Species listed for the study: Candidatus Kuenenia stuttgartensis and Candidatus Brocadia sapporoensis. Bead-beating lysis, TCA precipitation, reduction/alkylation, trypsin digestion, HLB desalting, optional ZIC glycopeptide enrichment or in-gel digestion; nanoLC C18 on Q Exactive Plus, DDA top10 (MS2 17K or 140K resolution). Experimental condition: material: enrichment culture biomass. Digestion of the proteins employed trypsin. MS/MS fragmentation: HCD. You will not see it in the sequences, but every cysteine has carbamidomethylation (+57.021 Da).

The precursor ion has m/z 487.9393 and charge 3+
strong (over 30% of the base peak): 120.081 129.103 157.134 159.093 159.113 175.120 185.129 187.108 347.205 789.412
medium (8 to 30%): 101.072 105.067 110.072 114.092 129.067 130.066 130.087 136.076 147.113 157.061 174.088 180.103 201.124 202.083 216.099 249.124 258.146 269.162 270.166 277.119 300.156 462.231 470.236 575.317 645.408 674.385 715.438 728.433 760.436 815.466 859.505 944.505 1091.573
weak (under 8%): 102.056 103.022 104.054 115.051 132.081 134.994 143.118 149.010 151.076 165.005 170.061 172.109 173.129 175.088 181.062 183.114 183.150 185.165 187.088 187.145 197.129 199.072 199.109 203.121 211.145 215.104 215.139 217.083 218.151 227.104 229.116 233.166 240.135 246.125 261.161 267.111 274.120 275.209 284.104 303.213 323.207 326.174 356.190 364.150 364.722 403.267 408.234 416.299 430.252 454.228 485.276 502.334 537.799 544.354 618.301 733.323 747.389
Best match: SVAIFESPEVQKK [99%]
Mods: none
Molecular formula: C66H108N16O21
Theoretical neutral mass: 1460.7875 Da
Error: +5.9 ppm
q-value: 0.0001
Residues whose order the peaks leave open: S1-V2, P8-E9
Peaks accounted for: 147.113 = y(1); 275.209 = y(2); 403.267 = y(3); 502.334 = y(4); 728.433 = y(6); 364.722 = y(6)(2+); 815.466 = y(7); 408.234 = y(7)(2+); 944.505 = y(8); 1091.573 = y(9); 187.108 = b(2); 258.146 = b(3); 129.103 = y(1)-18; 130.087 = y(1)-17; 240.135 = b(3)-18; 159.113 = a(2); 326.174 = int. PEV; 364.150 = int. FES; 454.228 = int. PEVQ; 485.276 = int. EVQK; 101.072 = immonium Q; 102.056 = immonium E; 120.081 = immonium F
Looks chimeric with: NSWSQVDTQLKR/3 at m/z 487.92, with 175.120 = y(1); 202.083 = b(2); 303.213 = y(2); 416.299 = y(3); 544.354 = y(4); 645.408 = y(5); 760.436 = y(6); 859.505 = y(7)